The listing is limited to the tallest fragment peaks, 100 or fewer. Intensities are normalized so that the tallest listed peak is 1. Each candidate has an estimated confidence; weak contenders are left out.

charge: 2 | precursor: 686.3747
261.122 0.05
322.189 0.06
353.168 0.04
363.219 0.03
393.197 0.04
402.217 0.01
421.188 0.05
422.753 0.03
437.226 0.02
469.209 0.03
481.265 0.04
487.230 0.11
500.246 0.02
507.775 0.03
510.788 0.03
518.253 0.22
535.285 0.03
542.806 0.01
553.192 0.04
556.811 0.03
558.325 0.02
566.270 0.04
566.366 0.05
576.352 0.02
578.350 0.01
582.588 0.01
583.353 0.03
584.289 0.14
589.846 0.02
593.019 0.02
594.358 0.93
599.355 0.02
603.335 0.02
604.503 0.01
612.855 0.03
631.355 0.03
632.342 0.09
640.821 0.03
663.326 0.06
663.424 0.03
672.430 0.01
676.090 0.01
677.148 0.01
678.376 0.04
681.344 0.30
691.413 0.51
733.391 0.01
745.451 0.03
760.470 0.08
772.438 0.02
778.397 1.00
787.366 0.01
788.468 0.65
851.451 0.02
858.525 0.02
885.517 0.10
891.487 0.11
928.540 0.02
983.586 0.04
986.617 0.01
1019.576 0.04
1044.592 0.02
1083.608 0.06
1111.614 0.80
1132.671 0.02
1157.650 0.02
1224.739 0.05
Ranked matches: {"(-17.03)-QQLKIPPPPEIE": "firm"}
PTMs: cyclisation to pyroglutamate on the N-terminus; Theoretical neutral mass: 1370.7446 Da; Error: -7.1 ppm; Bond coverage: 9 of 11; Protein match: Early ELOngation arrest (eelo-1, Q9BKQ7); Species: Caenorhabditis elegans; Measured neutral mass: 1370.735 Da; Order not fixed by the main ion series: Q1-Q2, P9-E10
What each peak is: [(558.325, "y10-NH3++"), (566.366, "a5"), (576.352, "b5-H2O"), (584.289, "y5"), (594.358, "b5"), (612.855, "b11++"), (663.326, "y6-H2O"), (681.344, "y6"), (691.413, "b6"), (760.470, "a7"), (778.397, "y7"), (788.468, "b7"), (885.517, "b8"), (891.487, "y8"), (1019.576, "y9"), (1111.614, "b10"), (1132.671, "y10")]

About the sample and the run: Sample species: Caenorhabditis elegans. Protease: Glu-C.